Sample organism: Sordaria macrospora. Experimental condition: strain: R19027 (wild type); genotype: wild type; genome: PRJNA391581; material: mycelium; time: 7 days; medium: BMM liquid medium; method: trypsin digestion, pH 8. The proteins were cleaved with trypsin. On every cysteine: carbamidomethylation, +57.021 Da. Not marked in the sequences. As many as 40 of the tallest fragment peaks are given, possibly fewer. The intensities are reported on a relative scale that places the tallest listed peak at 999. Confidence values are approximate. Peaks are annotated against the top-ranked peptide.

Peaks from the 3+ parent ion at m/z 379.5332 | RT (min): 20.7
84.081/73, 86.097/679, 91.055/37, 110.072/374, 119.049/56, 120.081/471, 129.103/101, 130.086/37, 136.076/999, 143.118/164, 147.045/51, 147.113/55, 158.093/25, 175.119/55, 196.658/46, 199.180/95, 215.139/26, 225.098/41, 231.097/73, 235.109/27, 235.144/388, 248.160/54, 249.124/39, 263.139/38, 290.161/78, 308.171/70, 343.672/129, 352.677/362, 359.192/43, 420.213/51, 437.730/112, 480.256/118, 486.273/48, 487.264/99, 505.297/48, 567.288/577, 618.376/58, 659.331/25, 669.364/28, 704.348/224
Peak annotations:
* 175.12 = y1
* 480.26 = y4
* 567.29 = y5
* 704.35 = y6
* 352.68 = y6 2+
* 437.73 = y8 2+
* 487.26 = y9 2+
* 263.14 = b2
* 158.09 = y1-NH3
* 343.67 = y6-H2O 2+
* 235.14 = a2
* 225.10 = internal HS
* 308.17 = internal GIH
* 86.10 = immonium L/I
* 110.07 = immonium H
* 120.08 = immonium F
* 136.08 = immonium Y
Match: YVGIHSTGFR, 99%
Modifications: none
Matched intensity: 78%
Protein's organism: Sordaria macrospora
Stretches of unproven order: G3-I4, T7-F9